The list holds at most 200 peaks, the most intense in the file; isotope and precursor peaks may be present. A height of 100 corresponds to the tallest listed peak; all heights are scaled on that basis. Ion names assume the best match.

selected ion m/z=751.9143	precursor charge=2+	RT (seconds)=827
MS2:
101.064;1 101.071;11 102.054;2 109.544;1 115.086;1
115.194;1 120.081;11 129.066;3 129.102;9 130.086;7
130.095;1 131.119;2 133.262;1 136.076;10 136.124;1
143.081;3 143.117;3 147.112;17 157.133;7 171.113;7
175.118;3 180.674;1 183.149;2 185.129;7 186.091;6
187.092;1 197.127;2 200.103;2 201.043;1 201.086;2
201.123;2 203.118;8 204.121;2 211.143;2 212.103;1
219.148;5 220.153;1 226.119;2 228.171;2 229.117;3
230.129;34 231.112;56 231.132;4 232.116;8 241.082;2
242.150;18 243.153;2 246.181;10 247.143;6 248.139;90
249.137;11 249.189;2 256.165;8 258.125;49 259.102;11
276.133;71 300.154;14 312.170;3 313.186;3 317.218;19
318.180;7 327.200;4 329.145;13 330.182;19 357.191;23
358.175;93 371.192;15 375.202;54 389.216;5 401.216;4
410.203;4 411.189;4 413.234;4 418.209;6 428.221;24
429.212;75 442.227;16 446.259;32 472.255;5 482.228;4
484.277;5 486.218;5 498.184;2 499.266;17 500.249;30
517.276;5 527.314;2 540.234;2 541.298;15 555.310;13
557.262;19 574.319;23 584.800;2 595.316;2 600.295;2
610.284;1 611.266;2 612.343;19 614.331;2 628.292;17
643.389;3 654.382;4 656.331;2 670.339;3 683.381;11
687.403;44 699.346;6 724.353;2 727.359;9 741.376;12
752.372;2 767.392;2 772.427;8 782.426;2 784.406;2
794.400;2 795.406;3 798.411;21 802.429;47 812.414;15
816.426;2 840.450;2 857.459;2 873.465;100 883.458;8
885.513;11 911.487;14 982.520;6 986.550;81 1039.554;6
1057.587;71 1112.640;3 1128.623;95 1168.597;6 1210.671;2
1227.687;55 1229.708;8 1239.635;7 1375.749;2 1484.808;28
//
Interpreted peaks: y1 at 147.112, y2 at 246.181, y3 at 317.218, y4 at 446.259, y5 at 574.319, y6 at 687.403, y7 at 802.429, y8 at 873.465, y9 at 986.550, y10 at 1057.587, y11 at 1128.623, y12 at 1227.687, b2 at 276.133, b3 at 375.202, b5 at 517.276, b8 at 816.426, y1-H2O at 129.102, y1-NH3 at 130.086, y2-H2O at 228.171, y12-NH3 at 1210.671, b2-H2O at 258.125, b3-H2O at 357.191, b3-NH3 at 358.175, b4-NH3 at 429.212, b5-H2O at 499.266, b5-NH3 at 500.249, b6-H2O at 612.343, b7-H2O at 683.381, b8-H2O at 798.411, b10-H2O at 1039.554, b11-H2O at 1168.597, b12-H2O at 1239.635, a1 at 101.071, a2 at 248.139, int AA-CO at 115.086, int AA at 143.081, int VA-CO at 143.117, int AL-CO at 157.133, int VA at 171.113, int AL at 185.129, int EA at 201.086, int DL-CO at 201.123, int FV-CO at 219.148, int DL at 229.117, int LQ at 242.150, int FV at 247.143, int AAL at 256.165, int LAD at 300.154, int FVA at 318.180, int AALA at 327.200, int QEA at 329.145, int LQE at 371.192, int FVAA at 389.216, int LQEA at 442.227, int DLQE at 486.218, Imm-E at 102.054, Imm-F at 120.081, int FV-CO isotope at 220.153, int LQ isotope at 243.153
ID: QFVAALADLQEAVK
P(correct): 99%
Modifications: none | Chemical formula: C68H111N17O21 | Explained intensity: 73% | Observed mass: 1501.814 Da | Residues whose order the peaks leave open: Q1-F2

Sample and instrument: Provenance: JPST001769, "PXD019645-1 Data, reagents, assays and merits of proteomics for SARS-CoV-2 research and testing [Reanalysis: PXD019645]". Protein digestion was performed with trypsin. Instrument used: Orbitrap Fusion Lumos.